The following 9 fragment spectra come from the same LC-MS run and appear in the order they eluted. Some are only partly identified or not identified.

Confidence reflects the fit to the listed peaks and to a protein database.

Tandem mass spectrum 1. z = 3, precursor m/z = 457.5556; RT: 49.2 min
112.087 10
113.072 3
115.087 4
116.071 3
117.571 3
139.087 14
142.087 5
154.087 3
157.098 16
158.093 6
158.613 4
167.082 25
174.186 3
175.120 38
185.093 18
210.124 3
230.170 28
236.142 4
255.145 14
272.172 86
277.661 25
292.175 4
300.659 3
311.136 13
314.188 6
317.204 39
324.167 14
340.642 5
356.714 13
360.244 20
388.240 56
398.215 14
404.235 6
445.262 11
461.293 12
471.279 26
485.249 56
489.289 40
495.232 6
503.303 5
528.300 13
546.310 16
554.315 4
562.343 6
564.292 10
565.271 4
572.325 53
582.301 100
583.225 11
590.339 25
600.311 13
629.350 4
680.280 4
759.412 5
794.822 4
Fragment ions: 112.087: imm. R-NH3 | 157.098: int(PS-CO) | 158.093: y1-NH3 | 167.082: int(PS-H2O) | 175.120: y1 | 185.093: int(PS) | 230.170: tag ion | 255.145: y2-NH3 | 272.172: y2 | 317.204: b1 | 340.642: y6^2+ | 360.244: a2 | 388.240: b2 | 398.215: y4-H3PO4 | 461.293: a3 | 471.279: b3-H2O | 485.249: y5-H3PO4 | 489.289: b3 | 562.343: a4 | 572.325: b4-H2O | 582.301: y6-H3PO4 | 583.225: y5 | 590.339: b4 | 680.280: y6
Best hit: [TMT6plex]-SATTTPSGS[Phospho]PR
How sure: 0.98
Chemical formula: C50[13C]4H93N15[15N]O23P; From protein: AP2-associated protein kinase 1 (Aak1, Q3UHJ0); Position in protein: 668-678; Order taken from the database: S7-S9

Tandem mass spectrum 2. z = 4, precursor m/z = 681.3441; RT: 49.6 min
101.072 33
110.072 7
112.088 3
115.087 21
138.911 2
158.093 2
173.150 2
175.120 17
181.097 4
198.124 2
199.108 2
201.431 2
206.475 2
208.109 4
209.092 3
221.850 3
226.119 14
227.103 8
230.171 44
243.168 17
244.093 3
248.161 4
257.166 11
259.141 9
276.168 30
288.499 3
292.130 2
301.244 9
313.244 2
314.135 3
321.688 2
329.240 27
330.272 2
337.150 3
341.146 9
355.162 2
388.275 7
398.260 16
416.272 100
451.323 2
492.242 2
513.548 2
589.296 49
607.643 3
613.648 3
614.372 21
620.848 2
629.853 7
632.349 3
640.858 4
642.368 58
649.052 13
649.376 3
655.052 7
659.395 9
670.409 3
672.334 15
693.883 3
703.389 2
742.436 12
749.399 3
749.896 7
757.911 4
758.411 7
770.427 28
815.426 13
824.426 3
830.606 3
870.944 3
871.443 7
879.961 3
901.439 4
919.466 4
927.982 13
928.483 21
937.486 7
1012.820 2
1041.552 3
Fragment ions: 101.072: imm. Q | 112.088: imm. R-NH3 | 158.093: y1-NH3 | 175.120: y1 | 198.124: int(QP-CO) | 199.108: int(PE-CO) | 209.092: int(PE-H2O) | 226.119: int(QP) | 227.103: int(PE) | 230.171: tag ion | 244.093: int(QD) | 259.141: y2-NH3 | 276.168: y2 | 301.244: a1 | 314.135: int(SPE) | 329.240: b1 | 337.150: int(PEQ-H2O) | 341.146: int(PQD) | 355.162: int(PEQ) | 388.275: a2 | 398.260: b2-H2O | 416.272: b2 | 492.242: y4 | 589.296: y5 | 614.372: a4 | 629.853: y9-H3PO4^2+ | 642.368: b4 | 672.334: y6-H3PO4 | 693.883: y10-H3PO4^2+ | 742.436: a5 | 757.911: y11-H3PO4^2+ | 758.411: y11-H3PO4^2+ M+1 | 770.427: b5 | 815.426: y12-H3PO4^2+ | 901.439: y8-H3PO4 | 927.982: y14-H3PO4^2+ | 928.483: y14-H3PO4^2+ M+1
Best hit: [TMT6plex]-VSPEQPQDQQK[TMT6plex]TQT[Phospho]PSETR
How sure: 0.98
Chemical formula: C105[13C]8H187N30[15N]2O43P; From protein: Protein piccolo (Pclo, Q9QYX7); Position in protein: 1377-1395; Order taken from the database: P3-E4, P6-T14, S16-E17

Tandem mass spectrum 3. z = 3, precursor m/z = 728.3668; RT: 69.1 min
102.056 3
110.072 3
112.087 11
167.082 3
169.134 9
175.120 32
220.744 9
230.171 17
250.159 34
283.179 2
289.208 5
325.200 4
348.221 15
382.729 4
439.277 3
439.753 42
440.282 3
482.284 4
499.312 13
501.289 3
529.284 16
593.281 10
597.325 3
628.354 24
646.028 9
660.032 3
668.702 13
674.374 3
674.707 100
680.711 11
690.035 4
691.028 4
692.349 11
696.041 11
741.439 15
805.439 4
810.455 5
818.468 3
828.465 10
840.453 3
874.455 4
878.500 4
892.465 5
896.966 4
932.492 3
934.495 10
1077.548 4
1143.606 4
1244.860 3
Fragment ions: 102.056: imm. E | 112.087: imm. R-NH3 | 175.120: y1 | 230.171: tag ion | 250.159: y4^2+ | 289.208: a1 | 325.200: int(PAR) | 348.221: y6^2+ | 382.729: y7-H3PO4^2+ | 439.753: y9-H3PO4^2+ | 482.284: y4-NH3 | 499.312: y4 | 529.284: b3-CH4SO | 593.281: b3 | 597.325: y12-H3PO4^2+ | 628.354: b4-CH4SO | 692.349: b4 | 741.439: b5-CH4SO | 805.439: b5 | 828.465: b6-CH4SO | 874.455: b6-H2O | 878.500: y9-H3PO4 | 892.465: b6 | 1143.606: b9-CH4SO
Best hit: [TMT6plex]-SM[Oxidation]EVLSVTDGGS[Phospho]PVPARR
How sure: 0.99
Chemical formula: C85[13C]4H153N25[15N]O33PS; From protein: Serine/threonine-protein kinase BRSK2 (Brsk2, Q69Z98); Position in protein: 383-400; Order taken from the database: S1-E3, V7-S12, P13-V14, P15-R17

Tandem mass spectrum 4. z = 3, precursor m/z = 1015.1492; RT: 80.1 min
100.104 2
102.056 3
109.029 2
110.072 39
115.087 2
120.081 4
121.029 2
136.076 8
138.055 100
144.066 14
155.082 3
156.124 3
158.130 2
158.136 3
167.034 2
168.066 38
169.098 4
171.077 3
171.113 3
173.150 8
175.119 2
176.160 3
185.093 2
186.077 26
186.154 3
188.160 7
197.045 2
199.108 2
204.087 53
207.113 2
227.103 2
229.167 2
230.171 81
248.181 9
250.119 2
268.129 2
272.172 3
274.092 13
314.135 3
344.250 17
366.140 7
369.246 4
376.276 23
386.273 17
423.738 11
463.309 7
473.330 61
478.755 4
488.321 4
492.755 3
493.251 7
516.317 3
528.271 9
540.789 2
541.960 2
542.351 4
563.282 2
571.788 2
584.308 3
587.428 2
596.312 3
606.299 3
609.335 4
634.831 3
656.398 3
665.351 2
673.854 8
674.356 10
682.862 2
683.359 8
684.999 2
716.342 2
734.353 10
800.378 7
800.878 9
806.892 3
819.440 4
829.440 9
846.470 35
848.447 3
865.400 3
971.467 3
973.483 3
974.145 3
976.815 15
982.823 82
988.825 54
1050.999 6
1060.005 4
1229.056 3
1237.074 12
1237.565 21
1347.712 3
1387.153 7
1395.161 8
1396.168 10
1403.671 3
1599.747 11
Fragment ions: 102.056: imm. E | 120.081: imm. F | 136.076: imm. Y | 230.171: tag ion | 314.135: int(PTD) | 376.276: y1 | 386.273: b1 | 423.738: b5^2+ | 473.330: y2 | 516.317: b2-NH3 | 540.789: b7^2+ | 542.351: y3-H3PO4 | 584.308: b8^2+ | 609.335: y9-H3PO4^2+ | 634.831: b9^2+ | 656.398: y4-H3PO4 | 673.854: y10-H3PO4^2+ | 674.356: y10-H3PO4^2+ M+1 | 734.353: b11-NH3^2+ | 800.378: b12^2+ | 800.878: b12^2+ M+1 | 829.440: b5-NH3 | 846.470: b5 | 1237.074: b20-H3PO4^2+ | 1599.747: b12
Best hit: [TMT6plex]-RFPTDYASTSEDEFGSNRNS[Phospho]PK[TMT6plex]
How sure: 0.85
Close rivals: [TMT6plex]-RFPTDYASTSEDEFGS[Phospho]NRNSPK[TMT6plex] (confidence 0.10)
The site of the modification is ambiguous.
Chemical formula: C122[13C]8H198N33[15N]2O47P; From protein: Centrosomal protein of 170 kDa (Cep170, Q6A065); Position in protein: 1222-1243; Order taken from the database: F2-D5, Y6-A7, S10-D12, E13-S20

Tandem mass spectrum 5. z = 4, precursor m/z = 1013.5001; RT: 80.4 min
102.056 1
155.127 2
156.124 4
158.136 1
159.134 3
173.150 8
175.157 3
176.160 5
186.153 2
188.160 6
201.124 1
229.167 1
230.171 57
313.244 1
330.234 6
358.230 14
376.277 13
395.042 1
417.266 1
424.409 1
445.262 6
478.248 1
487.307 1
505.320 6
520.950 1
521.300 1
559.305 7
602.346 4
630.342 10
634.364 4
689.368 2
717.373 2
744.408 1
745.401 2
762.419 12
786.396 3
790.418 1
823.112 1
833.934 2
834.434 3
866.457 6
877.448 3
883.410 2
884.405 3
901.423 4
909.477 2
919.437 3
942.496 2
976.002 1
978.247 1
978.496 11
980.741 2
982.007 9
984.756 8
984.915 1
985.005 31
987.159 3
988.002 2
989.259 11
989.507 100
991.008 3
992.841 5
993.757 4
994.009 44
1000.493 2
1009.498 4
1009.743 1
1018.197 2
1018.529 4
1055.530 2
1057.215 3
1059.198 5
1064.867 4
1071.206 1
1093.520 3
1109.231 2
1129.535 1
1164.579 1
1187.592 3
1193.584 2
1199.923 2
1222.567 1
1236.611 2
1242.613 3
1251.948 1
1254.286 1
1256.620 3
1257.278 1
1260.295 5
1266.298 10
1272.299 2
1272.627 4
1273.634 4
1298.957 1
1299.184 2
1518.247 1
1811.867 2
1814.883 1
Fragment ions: 102.056: imm. E | 230.171: tag ion | 330.234: a1 | 358.230: b1 | 376.277: y1 | 417.266: a2 | 445.262: b2 | 487.307: y2-H2O | 505.320: y2 | 559.305: b3 | 602.346: a4 | 630.342: b4 | 634.364: y3 | 689.368: int(SK[TMT6plex]ED) | 717.373: b5 | 744.408: y4-H2O | 745.401: y4-NH3 | 762.419: y4 | 786.396: b6-H3PO4 | 790.418: y9^2+ | 823.112: y15^3+ | 833.934: y10^2+ | 834.434: y10^2+ M+1 | 877.448: y5 | 901.423: b7-H3PO4 | 978.496: y6 | 982.007: y13-H2O^2+ | 991.008: y13^2+ | 1000.493: b8-H3PO4 | 1018.197: y20^3+ | 1018.529: y20^3+ M+1 | 1055.530: y14^2+ | 1093.520: y7 | 1129.535: b9-H3PO4 | 1187.592: b18-H3PO4^2+ | 1222.567: y8
Best hit: [TMT6plex]-QSNASS[Phospho]DVEVEEK[TMT6plex]ETNVSK[TMT6plex]EDTDQEEK[TMT6plex]
How sure: 0.75
Close rivals: [TMT6plex]-QSNASSDVEVEEK[TMT6plex]ET[Phospho]NVSK[TMT6plex]EDTDQEEK[TMT6plex] (confidence 0.15)
The site of the modification is ambiguous.
From protein: PC4 and SFRS1-interacting protein (Psip1, Q99JF8); Position in protein: 101-127

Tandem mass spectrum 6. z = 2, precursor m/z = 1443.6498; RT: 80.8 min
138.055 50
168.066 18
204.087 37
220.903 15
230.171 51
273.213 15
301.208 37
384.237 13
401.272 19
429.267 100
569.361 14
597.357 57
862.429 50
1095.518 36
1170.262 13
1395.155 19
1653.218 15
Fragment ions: 230.171: tag ion | 273.213: a1 | 301.208: b1 | 401.272: a2 | 429.267: b2 | 569.361: a4 | 597.357: b4 | 862.429: y8
Best hit: [TMT6plex]-AQPAPPELNSESEDYS[Phospho]PSSSETVR
How sure: 0.45
Close rivals: [TMT6plex]-AQPAPPELNSES[Phospho]EDYSPSSSETVR (confidence 0.05); [TMT6plex]-AQPAPPELNS[Phospho]ESEDYSPSSSETVR (confidence 0.05); something else (confidence 0.45)
The site of the modification is ambiguous.

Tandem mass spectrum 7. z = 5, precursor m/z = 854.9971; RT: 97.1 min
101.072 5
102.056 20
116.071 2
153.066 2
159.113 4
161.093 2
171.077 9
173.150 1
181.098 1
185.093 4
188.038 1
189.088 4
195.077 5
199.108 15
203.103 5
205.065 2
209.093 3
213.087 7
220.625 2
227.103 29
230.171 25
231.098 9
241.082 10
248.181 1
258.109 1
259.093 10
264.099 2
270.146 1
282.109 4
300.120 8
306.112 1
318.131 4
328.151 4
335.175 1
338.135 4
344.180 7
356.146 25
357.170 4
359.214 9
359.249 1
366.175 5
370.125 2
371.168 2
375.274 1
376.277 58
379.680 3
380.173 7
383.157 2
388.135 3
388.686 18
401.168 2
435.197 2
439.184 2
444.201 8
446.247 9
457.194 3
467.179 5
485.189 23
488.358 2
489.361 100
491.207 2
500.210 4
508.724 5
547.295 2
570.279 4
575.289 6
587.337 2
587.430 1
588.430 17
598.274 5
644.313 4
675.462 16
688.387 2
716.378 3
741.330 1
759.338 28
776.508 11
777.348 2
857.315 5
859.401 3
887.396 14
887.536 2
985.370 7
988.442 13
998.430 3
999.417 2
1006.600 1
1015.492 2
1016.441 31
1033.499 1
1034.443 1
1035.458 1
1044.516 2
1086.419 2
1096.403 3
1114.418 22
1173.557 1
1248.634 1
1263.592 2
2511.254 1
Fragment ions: 101.072: imm. Q | 102.056: imm. E | 161.093: int(TS-CO) | 171.077: int(TS-H2O) | 189.088: int(TS) | 199.108: int(EP-CO) | 203.103: int(ET-CO) | 205.065: int(GM[Oxidation]) | 209.093: int(EP-H2O) | 213.087: int(ET-H2O) | 227.103: int(EP) | 230.171: tag ion | 231.098: int(ET) | 241.082: int(EE-H2O) | 258.109: int(QE) | 259.093: int(EE) | 300.120: int(TSE-H2O) | 306.112: int(GM[Oxidation]T) | 318.131: int(TSE) | 338.135: int(EPE-H2O) | 356.146: int(EPE) | 359.214: b1 | 359.249: y1-NH3 | 370.125: int(EEE-H2O) | 376.277: y1 | 388.135: int(EEE) | 446.247: b2 | 485.189: int(EPEE) | 489.361: y2 | 547.295: a3 | 575.289: b3 | 587.337: int(K[TMT6plex]ND) | 588.430: y3 | 598.274: int(PEEEI) | 644.313: b4-H3PO4 | 675.462: y4 | 688.387: int(SEK[TMT6plex]N) | 716.378: int(EK[TMT6plex]ND) | 759.338: b5-H3PO4 | 776.508: y5 | 857.315: b5 | 887.396: b6-H3PO4 | 887.536: y6-H2O | 985.370: b6 | 1006.600: y7 | 1016.441: b7-H3PO4 | 1086.419: a7 | 1096.403: b7-H2O | 1114.418: b7
Best hit: [TMT6plex]-ESES[Phospho]DQEPEEEIGM[Oxidation]TSEK[TMT6plex]NDETESTETSVLK[TMT6plex]
How sure: 0.90
Chemical formula: C163[13C]12H284N38[15N]3O77PS; From protein: Ankyrin-2 (Ank2, Q8C8R3); Position in protein: 1425-1455; Order taken from the database: S4-D5, P8-S24, T25-E26

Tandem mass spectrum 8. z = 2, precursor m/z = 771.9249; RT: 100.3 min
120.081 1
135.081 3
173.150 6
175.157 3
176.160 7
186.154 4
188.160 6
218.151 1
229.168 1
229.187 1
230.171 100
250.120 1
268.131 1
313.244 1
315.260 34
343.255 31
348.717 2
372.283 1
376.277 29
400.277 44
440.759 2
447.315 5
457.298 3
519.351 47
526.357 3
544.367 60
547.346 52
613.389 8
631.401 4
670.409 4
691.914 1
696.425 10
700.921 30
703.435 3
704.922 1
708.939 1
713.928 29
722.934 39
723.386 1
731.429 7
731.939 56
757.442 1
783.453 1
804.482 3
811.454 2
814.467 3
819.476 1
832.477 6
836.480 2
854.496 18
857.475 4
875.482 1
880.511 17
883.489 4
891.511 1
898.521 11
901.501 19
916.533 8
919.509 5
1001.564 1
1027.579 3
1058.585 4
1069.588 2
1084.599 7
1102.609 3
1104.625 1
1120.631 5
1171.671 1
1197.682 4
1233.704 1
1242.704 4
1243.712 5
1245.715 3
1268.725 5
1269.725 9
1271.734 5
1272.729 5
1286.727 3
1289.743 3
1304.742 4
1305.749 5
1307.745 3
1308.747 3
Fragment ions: 120.081: imm. F | 230.171: tag ion | 315.260: a1 | 343.255: b1 | 372.283: a2 | 376.277: y1 | 400.277: b2 | 447.315: y2 | 519.351: a3 | 526.357: y3-H2O | 544.367: y3 | 547.346: b3 | 613.389: y4-H3PO4 | 703.435: a5 | 722.934: precursor-H3PO4^2+ | 731.429: b5 | 804.482: a6 | 814.467: b6-H2O | 832.477: b6 | 898.521: y7-H3PO4 | 901.501: b7-H3PO4 | 1069.588: b9-H3PO4 | 1102.609: y9-H3PO4
Best hit: [TMT6plex]-IGFPSTS[Phospho]PAK[TMT6plex]
How sure: 0.90
Close rivals: [TMT6plex]-IGFPST[Phospho]SPAK[TMT6plex] (confidence 0.05)
The site of the modification is ambiguous.
Chemical formula: C62[13C]8H114N13[15N]2O21P; From protein: CAP-Gly domain-containing linker protein 2 (Clip2, Q9Z0H8); Position in protein: 289-298; Order taken from the database: P4-S5

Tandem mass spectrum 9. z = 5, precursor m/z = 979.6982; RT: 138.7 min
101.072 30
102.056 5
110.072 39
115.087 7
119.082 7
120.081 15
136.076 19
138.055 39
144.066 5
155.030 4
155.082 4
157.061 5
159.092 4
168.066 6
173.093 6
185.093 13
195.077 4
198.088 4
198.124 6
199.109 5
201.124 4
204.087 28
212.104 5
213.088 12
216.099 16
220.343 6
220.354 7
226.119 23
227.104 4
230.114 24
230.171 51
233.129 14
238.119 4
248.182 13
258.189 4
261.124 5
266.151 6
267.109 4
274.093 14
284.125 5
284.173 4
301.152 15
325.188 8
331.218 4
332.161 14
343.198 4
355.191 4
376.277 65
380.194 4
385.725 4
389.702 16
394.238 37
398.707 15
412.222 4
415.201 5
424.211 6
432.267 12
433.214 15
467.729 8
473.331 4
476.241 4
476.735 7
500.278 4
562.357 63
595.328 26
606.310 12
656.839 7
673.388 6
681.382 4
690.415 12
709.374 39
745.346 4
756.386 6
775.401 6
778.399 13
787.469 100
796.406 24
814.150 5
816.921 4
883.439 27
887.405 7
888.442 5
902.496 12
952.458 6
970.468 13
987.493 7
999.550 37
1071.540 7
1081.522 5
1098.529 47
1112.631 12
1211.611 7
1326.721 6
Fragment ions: 101.072: imm. Q | 102.056: imm. E | 110.072: imm. H | 136.076: imm. Y | 155.082: int(AT-H2O) | 159.092: imm. W | 173.093: int(AT) | 185.093: int(PD-CO) | 198.088: int(SQ-H2O) | 198.124: int(PQ-CO) | 201.124: int(SI) | 212.104: int(TQ-H2O) | 213.088: int(PD) | 216.099: int(SQ) | 226.119: int(PQ) | 230.114: int(TQ) | 230.171: tag ion | 233.129: int(PY-CO) | 261.124: int(PY) | 267.109: int(HE) | 301.152: int(TQA) | 325.188: int(QIT-H2O) | 331.218: b1 | 332.161: int(PYA) | 343.198: int(QIT) | 376.277: y1 | 380.194: int(IHE) | 385.725: y4-NH3^2+ | 394.238: y4^2+ | 432.267: b2 | 500.278: y6^2+ | 562.357: y2 | 595.328: b3 | 673.388: y3-NH3 | 681.382: a4 | 690.415: y3 | 709.374: b4 | 778.399: b5-H2O | 787.469: y4 | 796.406: b5 | 883.439: b6 | 902.496: y5 | 952.458: b7-H2O | 970.468: b7 | 999.550: y6 | 1098.529: b8 | 1112.631: y7 | 1211.611: b9 | 1326.721: y9
Best hit: [TMT6plex]-TTYNSSSQITQAT[Phospho]PYATTQILHSNSIHELAVDLPDPQWK[TMT6plex]
How sure: 0.40
Close rivals: [TMT6plex]-TTYNSSSQITQATPYATTQILHSNS[Phospho]IHELAVDLPDPQWK[TMT6plex] (confidence 0.15); [TMT6plex]-TTYNSSSQITQATPYATTQILHS[Phospho]NSIHELAVDLPDPQWK[TMT6plex] (confidence 0.15); [TMT6plex]-TTYNSSSQITQATPYAT[Phospho]TQILHSNSIHELAVDLPDPQWK[TMT6plex] (confidence 0.10); something else (confidence 0.20)
The site of the modification is ambiguous.

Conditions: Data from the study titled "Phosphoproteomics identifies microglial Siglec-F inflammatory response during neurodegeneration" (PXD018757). Taxonomy: Mus musculus. Recorded for this sample: method: TMT labelled, phosphopeptide enrichment, LC-MS/MS. Digestion enzyme: trypsin. These are HCD spectra.